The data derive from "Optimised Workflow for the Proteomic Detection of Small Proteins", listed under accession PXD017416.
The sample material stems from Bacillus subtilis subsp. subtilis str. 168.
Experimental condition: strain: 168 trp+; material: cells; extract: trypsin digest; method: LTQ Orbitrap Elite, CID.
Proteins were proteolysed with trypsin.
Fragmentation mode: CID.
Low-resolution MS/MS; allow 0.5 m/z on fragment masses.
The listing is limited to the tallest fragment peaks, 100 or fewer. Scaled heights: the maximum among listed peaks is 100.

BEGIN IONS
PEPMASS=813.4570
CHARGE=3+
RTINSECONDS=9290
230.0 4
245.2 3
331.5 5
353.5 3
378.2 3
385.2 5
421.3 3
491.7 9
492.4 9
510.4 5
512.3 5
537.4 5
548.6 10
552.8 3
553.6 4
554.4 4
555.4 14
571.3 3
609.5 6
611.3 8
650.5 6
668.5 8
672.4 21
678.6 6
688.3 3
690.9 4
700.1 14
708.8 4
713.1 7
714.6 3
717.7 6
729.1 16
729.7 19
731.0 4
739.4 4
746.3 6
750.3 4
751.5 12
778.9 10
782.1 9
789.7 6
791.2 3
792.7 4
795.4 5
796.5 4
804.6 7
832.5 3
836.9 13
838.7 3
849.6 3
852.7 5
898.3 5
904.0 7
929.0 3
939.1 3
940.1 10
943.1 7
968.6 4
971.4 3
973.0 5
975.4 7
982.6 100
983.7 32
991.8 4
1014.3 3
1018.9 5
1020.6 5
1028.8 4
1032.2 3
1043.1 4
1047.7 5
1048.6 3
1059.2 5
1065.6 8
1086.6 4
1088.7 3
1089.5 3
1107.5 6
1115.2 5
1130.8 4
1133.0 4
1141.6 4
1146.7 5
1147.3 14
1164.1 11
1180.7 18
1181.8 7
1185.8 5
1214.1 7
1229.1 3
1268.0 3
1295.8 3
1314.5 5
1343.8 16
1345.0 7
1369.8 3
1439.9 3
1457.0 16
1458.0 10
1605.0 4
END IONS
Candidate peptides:
* (+57.02)-GVQLVLDAVLDYLPAPTDVAAIK (25%)
Fragment assignments: 491.7 y10++, 537.4 b5-NH3+, 548.6 y11++, 672.4 b12++, 729.1 b13++, 943.1 y18++, 982.6 y10+, 983.7 y10+ iso1, 1047.7 b10-H2O+, 1065.6 b10+, 1180.7 b11+, 1181.8 b11+ iso1, 1343.8 b12+, 1345.0 b12+ iso1, 1457.0 b13+, 1458.0 b13+ iso1